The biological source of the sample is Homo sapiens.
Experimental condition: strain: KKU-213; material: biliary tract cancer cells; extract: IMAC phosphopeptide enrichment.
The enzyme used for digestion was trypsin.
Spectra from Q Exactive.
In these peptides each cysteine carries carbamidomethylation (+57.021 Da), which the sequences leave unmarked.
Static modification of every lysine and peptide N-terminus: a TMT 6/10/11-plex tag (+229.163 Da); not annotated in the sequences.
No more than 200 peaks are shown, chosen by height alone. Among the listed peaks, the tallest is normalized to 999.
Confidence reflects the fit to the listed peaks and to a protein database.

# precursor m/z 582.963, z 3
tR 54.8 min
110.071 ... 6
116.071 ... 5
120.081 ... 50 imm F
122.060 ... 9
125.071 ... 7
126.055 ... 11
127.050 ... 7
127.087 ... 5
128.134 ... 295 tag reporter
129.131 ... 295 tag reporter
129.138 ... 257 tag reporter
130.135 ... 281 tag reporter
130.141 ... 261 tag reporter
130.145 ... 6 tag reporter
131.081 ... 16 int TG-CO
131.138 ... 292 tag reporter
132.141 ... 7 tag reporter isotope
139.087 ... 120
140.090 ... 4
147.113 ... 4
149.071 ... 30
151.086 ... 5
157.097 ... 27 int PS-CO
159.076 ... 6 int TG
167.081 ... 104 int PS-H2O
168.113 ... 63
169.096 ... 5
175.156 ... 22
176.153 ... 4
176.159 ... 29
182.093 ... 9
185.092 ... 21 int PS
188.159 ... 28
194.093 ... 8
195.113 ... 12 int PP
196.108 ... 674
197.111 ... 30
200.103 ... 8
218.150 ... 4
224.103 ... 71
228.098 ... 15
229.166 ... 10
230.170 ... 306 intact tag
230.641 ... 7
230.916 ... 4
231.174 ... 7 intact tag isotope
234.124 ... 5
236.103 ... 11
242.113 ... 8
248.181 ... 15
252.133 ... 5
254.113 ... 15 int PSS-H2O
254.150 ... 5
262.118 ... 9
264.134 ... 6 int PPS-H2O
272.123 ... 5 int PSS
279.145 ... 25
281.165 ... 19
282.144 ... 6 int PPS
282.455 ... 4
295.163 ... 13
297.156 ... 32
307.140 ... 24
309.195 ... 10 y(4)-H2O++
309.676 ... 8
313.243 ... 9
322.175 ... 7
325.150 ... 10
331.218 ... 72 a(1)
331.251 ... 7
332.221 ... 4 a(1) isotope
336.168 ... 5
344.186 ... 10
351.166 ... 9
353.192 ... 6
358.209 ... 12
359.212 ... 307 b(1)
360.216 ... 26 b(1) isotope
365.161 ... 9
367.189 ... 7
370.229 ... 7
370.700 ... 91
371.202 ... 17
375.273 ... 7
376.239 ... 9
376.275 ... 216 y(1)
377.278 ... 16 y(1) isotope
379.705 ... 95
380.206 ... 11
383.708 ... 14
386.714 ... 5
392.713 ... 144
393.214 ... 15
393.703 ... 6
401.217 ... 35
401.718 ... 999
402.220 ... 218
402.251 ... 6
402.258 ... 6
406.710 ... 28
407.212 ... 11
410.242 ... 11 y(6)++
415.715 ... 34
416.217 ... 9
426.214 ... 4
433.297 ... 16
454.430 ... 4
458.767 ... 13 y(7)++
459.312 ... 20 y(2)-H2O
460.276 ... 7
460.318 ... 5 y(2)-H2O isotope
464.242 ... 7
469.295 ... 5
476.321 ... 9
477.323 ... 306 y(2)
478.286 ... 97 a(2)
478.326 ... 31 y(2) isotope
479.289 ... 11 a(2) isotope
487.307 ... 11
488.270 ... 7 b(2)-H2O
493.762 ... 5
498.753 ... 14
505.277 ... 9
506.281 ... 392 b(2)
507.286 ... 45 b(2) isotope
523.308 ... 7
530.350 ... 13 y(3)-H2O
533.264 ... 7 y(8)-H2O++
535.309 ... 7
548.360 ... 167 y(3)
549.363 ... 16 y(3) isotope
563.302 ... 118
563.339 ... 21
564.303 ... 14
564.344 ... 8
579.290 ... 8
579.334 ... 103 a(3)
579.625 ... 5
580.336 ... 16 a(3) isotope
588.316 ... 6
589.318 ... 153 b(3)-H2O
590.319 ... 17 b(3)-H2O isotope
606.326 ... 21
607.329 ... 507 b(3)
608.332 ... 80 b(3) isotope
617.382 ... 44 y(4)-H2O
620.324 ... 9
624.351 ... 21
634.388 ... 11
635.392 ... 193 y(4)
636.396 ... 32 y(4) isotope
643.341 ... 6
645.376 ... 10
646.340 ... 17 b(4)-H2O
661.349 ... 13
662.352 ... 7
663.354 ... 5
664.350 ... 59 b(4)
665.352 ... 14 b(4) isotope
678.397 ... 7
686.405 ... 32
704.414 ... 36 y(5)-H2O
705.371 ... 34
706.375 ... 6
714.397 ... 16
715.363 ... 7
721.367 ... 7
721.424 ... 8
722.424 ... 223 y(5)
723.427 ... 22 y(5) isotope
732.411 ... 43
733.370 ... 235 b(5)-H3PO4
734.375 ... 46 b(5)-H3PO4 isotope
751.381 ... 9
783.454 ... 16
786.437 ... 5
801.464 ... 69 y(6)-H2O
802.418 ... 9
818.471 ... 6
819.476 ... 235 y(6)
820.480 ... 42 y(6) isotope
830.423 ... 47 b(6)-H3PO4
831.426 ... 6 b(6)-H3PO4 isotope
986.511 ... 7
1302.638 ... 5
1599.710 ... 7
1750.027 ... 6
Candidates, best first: {"EFTGS(+79.97)PPSSATK": "99%"}
Monoisotopic mass: 1745.8643 Da
Intensity explained: 62%
Protein: TBC1 domain family member 5 (TBC1D5, Q92609)
Taxon: Homo sapiens
Precursor neutral mass: 1745.867 Da
Order not fixed by the main ion series: none